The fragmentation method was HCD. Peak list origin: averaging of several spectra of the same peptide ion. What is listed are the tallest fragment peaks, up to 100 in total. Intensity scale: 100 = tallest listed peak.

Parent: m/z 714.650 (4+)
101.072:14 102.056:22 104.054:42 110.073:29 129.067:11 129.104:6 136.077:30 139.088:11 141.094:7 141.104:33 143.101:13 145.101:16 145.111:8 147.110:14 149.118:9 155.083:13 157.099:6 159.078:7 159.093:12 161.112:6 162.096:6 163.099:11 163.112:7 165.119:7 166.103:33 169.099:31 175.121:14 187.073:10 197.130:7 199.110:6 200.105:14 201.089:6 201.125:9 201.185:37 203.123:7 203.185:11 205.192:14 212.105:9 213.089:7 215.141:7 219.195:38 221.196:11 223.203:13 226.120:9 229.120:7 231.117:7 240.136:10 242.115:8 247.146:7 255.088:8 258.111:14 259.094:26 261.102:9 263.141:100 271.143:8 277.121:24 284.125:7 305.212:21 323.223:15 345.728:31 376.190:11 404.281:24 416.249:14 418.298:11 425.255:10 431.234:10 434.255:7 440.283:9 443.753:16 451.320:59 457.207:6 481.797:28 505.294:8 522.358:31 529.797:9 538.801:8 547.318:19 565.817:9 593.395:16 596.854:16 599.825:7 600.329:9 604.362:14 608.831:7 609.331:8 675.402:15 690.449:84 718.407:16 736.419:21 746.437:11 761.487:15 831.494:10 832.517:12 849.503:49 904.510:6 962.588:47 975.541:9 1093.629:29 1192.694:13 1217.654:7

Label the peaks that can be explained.
E immonium	102.056
M immonium	104.054
internal AGA	200.105
internal AAP	240.136
internal AGE	258.111
internal AGAA	271.143
whole tag	305.212
y4++	345.728
internal VFE	376.190
b1+	404.281
y1+	451.320
y2+	522.358
y3+	593.395
y4+	690.449
b5-H2O+	718.407
b5+	736.419
y5+	761.487
b6-H2O+	831.494
y6+	832.517
b6+	849.503
b7+	962.588
b8+	1093.629
b9+	1192.694

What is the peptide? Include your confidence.
[iTRAQ8plex]-VSTGSLIMVFEVAGEAGAAAPAAK[iTRAQ8plex]
Estimated confidence: 0.99

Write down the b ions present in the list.
b1, b5, b6, b7, b8 and b9.

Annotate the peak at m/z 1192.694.
m/z 1192.694 is identified as b9+, representing the first 9 residues (VSTGSLIMV), charge 1+.

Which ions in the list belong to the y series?
y1, y2, y3, y4, y5 and y6.